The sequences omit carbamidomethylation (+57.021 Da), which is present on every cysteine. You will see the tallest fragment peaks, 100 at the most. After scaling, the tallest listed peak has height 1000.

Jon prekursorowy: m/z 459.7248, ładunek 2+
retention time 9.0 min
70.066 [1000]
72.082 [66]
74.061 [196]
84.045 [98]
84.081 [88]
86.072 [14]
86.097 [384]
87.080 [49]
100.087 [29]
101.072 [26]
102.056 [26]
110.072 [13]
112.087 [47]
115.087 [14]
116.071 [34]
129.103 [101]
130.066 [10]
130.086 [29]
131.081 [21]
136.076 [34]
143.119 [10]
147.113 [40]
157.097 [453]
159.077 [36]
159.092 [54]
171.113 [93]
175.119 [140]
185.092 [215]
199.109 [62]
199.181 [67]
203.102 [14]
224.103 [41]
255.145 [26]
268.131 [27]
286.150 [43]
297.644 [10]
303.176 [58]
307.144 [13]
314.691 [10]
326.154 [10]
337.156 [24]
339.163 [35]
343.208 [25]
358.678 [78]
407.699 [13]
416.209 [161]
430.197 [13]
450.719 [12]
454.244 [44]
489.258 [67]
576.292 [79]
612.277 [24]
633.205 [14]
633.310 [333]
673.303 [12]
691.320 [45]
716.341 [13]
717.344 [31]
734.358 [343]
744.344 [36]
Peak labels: y_1 +R = 175.119; y_2 +Q = 303.176; y_3 +W = 489.258; y_4 +S = 576.292; y_5 +G = 633.310; y_6 +T = 734.358; y_7^2 +P = 416.209; b_2 +SP = 185.092; b_5 +TGS = 430.197; y_2-NH3 = 286.150; y_6-H2O = 716.341; y_6-H2O^2 = 358.678; y_7-NH3^2 = 407.699; b_3-H2O = 268.131; a_2 = 157.097; precursor-H2O^2 = 450.719; internal-TG-CO = 131.081; internal-TG = 159.077; internal-PT-CO = 171.113; internal-PT = 199.109; immonium P = 70.066; immonium T = 74.061; immonium Q-NH3 = 84.045; immonium Q = 101.072; immonium R-NH3 = 112.087; immonium W = 159.092
Peptide matches:
1. SPTGSWQR | 0.99
PTMs: none
Chemical formula: C39H59N13O13
Monoisotopic mass: 917.4355 Da
Mass error: -0.5 ppm
Share of listed intensity explained: 72%
Backbone bonds with an ion: 7 of 7
From protein: Prostaglandin F2 receptor negative regulator (Ptgfrn, Q9WV91)
Position in protein: 801-808
Neutral mass: 917.435 Da
Stretches of unproven order: none

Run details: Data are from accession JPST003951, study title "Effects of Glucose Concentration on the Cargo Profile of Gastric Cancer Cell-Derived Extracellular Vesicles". Organism: Mus musculus. EVs isolated from conditioned media of GAN-KP cells; proteins analysed by LC-MS/MS on a Q Exactive and searched against SwissProt Mus musculus. Experimental condition: strain: GAN-KP gastric cancer cells; material: extracellular vesicles from conditioned medium. Peptides were produced with trypsin as the protease. Instrument = Q Exactive.